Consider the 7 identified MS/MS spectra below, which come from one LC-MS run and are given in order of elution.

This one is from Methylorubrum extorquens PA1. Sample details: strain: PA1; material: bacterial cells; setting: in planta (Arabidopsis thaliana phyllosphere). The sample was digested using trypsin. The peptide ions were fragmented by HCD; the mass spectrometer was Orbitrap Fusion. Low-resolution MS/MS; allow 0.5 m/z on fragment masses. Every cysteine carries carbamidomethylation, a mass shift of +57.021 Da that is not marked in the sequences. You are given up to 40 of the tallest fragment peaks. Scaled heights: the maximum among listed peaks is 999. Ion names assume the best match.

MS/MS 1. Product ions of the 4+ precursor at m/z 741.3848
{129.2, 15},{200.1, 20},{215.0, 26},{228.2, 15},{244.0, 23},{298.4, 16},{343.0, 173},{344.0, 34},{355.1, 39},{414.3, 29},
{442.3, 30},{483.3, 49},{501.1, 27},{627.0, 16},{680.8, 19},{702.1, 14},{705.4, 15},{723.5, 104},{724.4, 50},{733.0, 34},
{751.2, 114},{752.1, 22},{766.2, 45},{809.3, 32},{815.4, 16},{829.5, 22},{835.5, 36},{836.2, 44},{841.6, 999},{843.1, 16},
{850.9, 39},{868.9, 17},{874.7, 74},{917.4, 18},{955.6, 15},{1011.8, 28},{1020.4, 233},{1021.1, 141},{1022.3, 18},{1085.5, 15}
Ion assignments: y15++ = 751.2, y15+++ = 501.1, y17++ +AQ = 850.9, y21++ = 1020.4, b2 +VD = 215.0, b3 +Q = 343.0, b4 +V = 442.3
Sequences that fit:
1. VDQVPEGAKPNGAAQPAGSGDRVFASPLAR (highly likely)
Bond coverage: 6 of 29 | Observed mass: 2961.510 Da

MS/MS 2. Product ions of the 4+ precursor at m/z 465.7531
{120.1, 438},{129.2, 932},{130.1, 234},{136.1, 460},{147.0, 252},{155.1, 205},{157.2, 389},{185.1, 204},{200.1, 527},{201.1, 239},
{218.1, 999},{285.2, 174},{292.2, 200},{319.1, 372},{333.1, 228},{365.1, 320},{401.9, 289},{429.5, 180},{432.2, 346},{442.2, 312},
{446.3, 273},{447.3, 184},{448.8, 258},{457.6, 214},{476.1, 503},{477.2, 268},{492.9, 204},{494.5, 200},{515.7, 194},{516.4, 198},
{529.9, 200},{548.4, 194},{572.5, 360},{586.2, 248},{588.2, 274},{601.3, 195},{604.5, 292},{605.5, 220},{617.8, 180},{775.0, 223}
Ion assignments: y1 +K = 147.0, y2 +A = 218.1, y3 +D = 333.1, y4 +L = 446.3, y8++ = 457.6, b2 +GA = 129.2, b3 +A = 200.1, b5 +LY = 476.1, a4 = 285.2, b6 or y6 = 604.5, immonium F = 120.1, immonium Y = 136.1
Sequences that fit:
1. GAALYKDKVYFGTLDAK (almost certain)
Bond coverage: 8 of 16 | Observed mass: 1858.983 Da

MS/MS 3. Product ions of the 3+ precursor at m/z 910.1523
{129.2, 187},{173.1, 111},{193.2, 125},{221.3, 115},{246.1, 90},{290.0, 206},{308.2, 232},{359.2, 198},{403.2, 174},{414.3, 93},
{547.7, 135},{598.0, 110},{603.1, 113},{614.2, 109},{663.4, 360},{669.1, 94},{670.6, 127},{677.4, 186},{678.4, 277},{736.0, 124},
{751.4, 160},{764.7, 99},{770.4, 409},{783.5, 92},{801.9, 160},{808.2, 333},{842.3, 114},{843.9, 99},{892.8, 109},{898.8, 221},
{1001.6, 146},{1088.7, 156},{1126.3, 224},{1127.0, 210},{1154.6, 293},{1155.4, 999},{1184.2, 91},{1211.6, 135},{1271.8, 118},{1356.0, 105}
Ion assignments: y4 = 414.3, y10 = 1001.6, y13 +PEK = 1356.0, y16++ +IVD = 842.3, y17++ +L = 898.8, y21++ = 1126.3, y21+++ = 751.4, y22++ +G = 1154.6, y22+++ = 770.4, y23++ +I = 1211.6, y23+++ = 808.2, b2 +GY = 221.3, b3 +S = 308.2, y1-H2O = 129.2, b3-H2O = 290.0, a2 = 193.2, b4-H2O or b8++ = 403.2, y13++ or b13-H2O++ = 678.4, y14++ or b14++ = 736.0
Sequences that fit:
1. GYSIGPDDQLIVDPEKTTSLGKPIGK (highly likely)
Bond coverage: 9 of 25 | Observed mass: 2727.435 Da

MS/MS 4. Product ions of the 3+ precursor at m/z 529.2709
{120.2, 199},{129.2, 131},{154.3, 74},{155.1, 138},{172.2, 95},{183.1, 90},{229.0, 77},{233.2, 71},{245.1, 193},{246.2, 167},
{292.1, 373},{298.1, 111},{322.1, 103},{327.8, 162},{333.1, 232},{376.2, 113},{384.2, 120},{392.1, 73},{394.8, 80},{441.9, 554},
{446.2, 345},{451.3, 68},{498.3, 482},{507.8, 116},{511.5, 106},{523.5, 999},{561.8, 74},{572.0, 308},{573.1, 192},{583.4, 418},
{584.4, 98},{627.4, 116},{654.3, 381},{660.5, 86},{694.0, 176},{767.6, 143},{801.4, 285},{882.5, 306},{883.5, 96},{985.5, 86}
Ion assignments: y3 +ASR = 333.1, y4 +L = 446.2, y5 +H = 583.4, y5++ = 292.1, y6 +A = 654.3, y6++ = 327.8, y7 +L = 767.6, y7++ = 384.2, y8 +D = 882.5, y8++ = 441.9, y9++ +I = 498.3, y10++ +F = 572.0, y12++ +DE = 694.0, y2-NH3 = 245.1, b2-NH3 = 183.1, b3-NH3 = 298.1, b7-H2O = 801.4, b9-H2O = 985.5, b10-H2O++ = 561.8, a2 = 172.2, b11++ or y11-H2O++ = 627.4, precursor-H2O+++ = 523.5, immonium F = 120.2, y5 iso1 = 584.4, y8 iso1 = 883.5
Sequences that fit:
1. QADEFIDLAHLASR (almost certain)
Bond coverage: 9 of 13 | Observed mass: 1584.791 Da

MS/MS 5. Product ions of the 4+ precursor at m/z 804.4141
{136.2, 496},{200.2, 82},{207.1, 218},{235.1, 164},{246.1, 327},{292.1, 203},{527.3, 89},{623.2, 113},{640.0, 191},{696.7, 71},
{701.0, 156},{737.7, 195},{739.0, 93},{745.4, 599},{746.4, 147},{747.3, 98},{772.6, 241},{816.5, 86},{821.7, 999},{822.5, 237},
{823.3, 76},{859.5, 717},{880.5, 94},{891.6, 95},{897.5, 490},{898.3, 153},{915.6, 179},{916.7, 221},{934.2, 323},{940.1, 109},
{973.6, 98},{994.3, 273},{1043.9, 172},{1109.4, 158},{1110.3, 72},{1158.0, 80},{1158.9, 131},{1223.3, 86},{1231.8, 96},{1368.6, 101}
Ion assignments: y2 +AR = 246.1, y7 = 745.4, y9 +GI = 915.6, y16++ = 880.5, y19++ +VQV = 1043.9, y20+++ +Q = 739.0, y21++ +T = 1158.0, y21+++ = 772.6, y22++ +F = 1231.8, y22+++ = 821.7, y23+++ +I = 859.5, y25+++ +QN = 940.1, b2 +AY = 235.1, b5-NH3 = 623.2, a2 = 207.1, y12++ or b5 = 640.0, y24+++ or y9-H2O = 897.5, y18++ or y26+++ = 994.3, immonium Y = 136.2, y7 iso1 = 746.4
Sequences that fit:
1. AYYQNIFTQVQVRPVEPEHGIPISSDAR (highly likely)
Bond coverage: 11 of 27 | Organism: Methylorubrum extorquens | Observed mass: 3213.627 Da

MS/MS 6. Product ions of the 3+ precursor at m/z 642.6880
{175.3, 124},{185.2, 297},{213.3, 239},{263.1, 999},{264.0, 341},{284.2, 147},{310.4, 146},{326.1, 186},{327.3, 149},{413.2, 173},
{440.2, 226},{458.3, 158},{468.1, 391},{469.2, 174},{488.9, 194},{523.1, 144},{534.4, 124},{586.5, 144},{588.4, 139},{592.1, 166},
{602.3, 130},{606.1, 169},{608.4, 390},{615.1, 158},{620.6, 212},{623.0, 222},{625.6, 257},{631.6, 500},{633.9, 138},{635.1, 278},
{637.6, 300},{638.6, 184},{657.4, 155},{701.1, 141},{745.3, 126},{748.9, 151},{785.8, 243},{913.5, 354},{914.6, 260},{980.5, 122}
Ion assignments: y2 +PF = 263.1, y5 +FPL = 620.6, y11++ = 588.4, b2 +VL = 213.3, b3 +A = 284.2, y12-H2O++ = 615.1, a2 = 185.2
Sequences that fit:
1. VLAPLDAAPGGTSRFPLPF (highly likely)
Bond coverage: 5 of 18 | Organism: Methylorubrum extorquens | Observed mass: 1925.042 Da

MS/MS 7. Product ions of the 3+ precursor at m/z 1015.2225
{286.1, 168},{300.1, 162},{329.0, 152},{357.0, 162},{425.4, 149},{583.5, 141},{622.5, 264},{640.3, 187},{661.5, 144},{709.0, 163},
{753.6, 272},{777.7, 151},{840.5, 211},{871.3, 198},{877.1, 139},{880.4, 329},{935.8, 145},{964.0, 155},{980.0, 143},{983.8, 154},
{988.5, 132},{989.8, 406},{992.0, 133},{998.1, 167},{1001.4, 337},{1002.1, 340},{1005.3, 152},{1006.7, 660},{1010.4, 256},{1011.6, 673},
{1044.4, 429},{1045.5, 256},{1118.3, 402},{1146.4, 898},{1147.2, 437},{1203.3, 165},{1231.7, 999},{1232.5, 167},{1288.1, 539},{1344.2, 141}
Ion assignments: y20++ = 1044.4, y25++ = 1288.1, y26++ +L = 1344.2, b3 +VAD = 286.1, b4 +A = 357.0, b6 +LL = 583.5, b7 +G = 640.3, b8 +L = 753.6, b25++ = 1203.3, y19-H2O++ = 1006.7, y10 or y22++ = 1146.4
Sequences that fit:
1. VADALLGLGFGFVEVGGVVPQPQPGNPRPR (highly likely)
Bond coverage: 8 of 29 | Organism: Methylorubrum extorquens | Observed mass: 3042.646 Da